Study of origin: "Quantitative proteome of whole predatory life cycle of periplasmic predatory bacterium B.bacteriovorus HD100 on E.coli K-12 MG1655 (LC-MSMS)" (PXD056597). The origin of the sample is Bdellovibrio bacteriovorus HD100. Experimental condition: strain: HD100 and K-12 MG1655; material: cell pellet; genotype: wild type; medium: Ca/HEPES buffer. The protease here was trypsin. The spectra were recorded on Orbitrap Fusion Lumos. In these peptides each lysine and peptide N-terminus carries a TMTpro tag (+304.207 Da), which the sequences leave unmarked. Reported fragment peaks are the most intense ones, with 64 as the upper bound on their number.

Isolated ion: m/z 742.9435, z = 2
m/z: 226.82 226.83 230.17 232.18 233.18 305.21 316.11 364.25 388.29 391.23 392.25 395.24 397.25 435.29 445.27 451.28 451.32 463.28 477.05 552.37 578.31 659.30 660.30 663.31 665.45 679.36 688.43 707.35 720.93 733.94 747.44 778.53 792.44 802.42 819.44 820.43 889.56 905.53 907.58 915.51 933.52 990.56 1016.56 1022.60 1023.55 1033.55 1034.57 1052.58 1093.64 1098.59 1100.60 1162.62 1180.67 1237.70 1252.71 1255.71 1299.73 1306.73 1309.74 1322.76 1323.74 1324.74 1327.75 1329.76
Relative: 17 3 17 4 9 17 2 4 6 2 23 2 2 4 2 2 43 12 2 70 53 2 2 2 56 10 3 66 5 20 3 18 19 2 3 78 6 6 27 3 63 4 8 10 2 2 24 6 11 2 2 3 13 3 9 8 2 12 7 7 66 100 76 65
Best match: SADEIITK (almost certain)
Modifications: only the fixed ones; Formula: C53[13C]14H115N11[15N]4O21; Error: -1.2 ppm; Intensity explained: 58%; Bond coverage: 7 of 7; From protein: Sco1/SenC family protein (Bd3223, Q6MID8); Location: 202-209; Neutral mass: 1483.872 Da
What each peak is: 820.43 b5, 552.37 y2, 707.35 b4, 933.52 b6, 665.45 y3, 578.31 b3, 451.32 y1, 907.58 y5, 1034.57 b7, 392.25 b1, 733.94 p-H2O(2+), 792.44 a5, 778.53 y4, 305.21 tag ion, 463.28 b2, 1093.64 y7, 1022.60 y6, 679.36 a4, 1016.56 b7-H2O, 889.56 y5-H2O, 905.53 a6, 364.25 a1, 435.29 a2, 915.51 b6-H2O, 802.42 b5-H2O, 445.27 b2-H2O, 316.11 int. ADE